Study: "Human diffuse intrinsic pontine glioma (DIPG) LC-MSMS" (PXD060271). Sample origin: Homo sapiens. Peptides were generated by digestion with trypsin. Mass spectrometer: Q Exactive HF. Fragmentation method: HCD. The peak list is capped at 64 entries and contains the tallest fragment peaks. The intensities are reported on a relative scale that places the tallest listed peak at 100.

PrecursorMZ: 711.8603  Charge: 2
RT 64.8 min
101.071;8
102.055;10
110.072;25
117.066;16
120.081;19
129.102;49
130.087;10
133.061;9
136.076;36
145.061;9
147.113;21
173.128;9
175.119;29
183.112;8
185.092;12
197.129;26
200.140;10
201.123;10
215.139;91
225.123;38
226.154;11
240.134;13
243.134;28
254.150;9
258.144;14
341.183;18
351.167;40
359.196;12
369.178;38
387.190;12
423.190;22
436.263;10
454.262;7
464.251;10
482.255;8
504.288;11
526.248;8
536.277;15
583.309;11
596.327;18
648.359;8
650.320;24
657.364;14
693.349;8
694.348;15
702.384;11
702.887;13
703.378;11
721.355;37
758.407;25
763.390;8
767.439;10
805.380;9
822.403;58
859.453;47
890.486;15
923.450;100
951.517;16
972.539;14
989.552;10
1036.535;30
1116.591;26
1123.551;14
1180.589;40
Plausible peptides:
#1 ELGSLTTANLM[Oxidation]EK: very high, 99%
Calculated monoisotopic mass: 1421.7072 Da
Error: -0.8 ppm
Explained intensity: 62%
Backbone bonds with an ion: 9 of 12
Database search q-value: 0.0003
Source protein: Protein lin-52 homolog (LIN52, Q52LA3)
Protein's organism: Homo sapiens
Neutral mass: 1421.706 Da
Residues the ladder does not order: E1-L2, G3-S4, M11-E12
Assignments: 102.06: a1+, 117.07: internal GS-CO, 129.10: y1-H2O+, 130.09: y1-NH3+, 145.06: internal GS, 147.11: y1+, 173.13: internal SL-CO, 183.11: internal SL-H2O, 201.12: internal SL, 215.14: a2+, 225.12: b2-H2O+, 243.13: b2+, 258.14: y2-H2O+, 369.18: b4-H2O+, 387.19: b4+, 423.19: y3+, 536.28: y4+, 583.31: b6-H2O+, 650.32: y5+, 721.36: y6+, 758.41: y7-CH4SO+, 805.38: y7-NH3+, 822.40: y7+, 859.45: y8-CH4SO+, 923.45: y8+, 972.54: y9-CH4SO+, 1036.54: y9+, 1116.59: y11-CH4SO+, 1180.59: y11+